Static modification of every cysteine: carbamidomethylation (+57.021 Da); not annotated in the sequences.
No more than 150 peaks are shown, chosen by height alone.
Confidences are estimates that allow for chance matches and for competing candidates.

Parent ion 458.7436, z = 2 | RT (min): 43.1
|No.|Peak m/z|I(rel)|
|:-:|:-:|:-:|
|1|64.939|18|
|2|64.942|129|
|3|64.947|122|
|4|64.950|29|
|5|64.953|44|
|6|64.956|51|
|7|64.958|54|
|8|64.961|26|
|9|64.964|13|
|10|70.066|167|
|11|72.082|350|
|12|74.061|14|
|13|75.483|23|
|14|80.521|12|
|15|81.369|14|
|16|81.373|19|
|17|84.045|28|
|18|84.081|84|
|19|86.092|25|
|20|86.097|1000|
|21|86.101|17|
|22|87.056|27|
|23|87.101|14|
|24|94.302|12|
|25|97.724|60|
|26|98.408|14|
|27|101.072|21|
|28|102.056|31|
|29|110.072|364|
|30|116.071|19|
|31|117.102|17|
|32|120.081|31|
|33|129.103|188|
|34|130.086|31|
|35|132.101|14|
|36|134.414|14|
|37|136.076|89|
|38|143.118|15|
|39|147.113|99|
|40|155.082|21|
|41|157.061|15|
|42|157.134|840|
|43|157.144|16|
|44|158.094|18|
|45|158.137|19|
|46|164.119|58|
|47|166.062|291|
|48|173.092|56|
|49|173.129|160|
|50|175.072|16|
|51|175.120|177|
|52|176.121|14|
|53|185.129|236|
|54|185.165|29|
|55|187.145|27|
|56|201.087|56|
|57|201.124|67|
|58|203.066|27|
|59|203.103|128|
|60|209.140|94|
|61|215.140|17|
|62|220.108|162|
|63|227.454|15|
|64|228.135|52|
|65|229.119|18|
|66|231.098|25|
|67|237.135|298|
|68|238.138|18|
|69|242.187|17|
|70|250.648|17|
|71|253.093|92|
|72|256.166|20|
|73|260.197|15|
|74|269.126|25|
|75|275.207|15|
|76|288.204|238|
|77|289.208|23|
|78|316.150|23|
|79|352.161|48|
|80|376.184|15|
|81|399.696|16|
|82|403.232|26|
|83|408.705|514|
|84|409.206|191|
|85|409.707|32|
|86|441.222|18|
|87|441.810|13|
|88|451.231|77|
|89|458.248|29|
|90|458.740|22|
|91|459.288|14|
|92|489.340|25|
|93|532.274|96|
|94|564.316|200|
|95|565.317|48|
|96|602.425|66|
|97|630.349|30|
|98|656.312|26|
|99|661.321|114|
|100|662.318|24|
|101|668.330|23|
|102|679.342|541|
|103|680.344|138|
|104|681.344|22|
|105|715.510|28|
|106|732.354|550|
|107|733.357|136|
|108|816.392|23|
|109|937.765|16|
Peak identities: y1 +R at 175.120, y2 +L at 288.204, y3 +D at 403.232, y4 +E at 532.274, y5 +E at 661.321, y6 +A at 732.354, b2 +AI at 185.129, b3 +A at 256.166, y1-NH3 at 158.094, a2 at 157.134, precursor(2+) at 458.740, imm(E-H2O) at 84.045, imm(L/I) at 86.097, imm(E) at 102.056, imm(L/I) isotope at 87.101, a2 isotope at 158.137, y1 isotope at 176.121, y2 isotope at 289.208, y5 isotope at 662.318, y6 isotope at 733.357
Candidate peptides:
  AIAEEDLR: 0.99
PTMs: none; Precursor mass error: +7.1 ppm; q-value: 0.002; Source protein: Failed axon connections homolog (NEMVEDRAFT_v1g98829, A7RZI7); Stretches of unproven order: A1-I2

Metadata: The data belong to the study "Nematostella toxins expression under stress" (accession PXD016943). The sample under study is from Nematostella vectensis. Conditions of this sample: material: whole polyps (3 females pooled); strain: North Carolina population; treatment: control (20 °C, normal conditions). Proteins were proteolysed with trypsin. The instrument in this experiment was Q Exactive; ions were fragmented by HCD.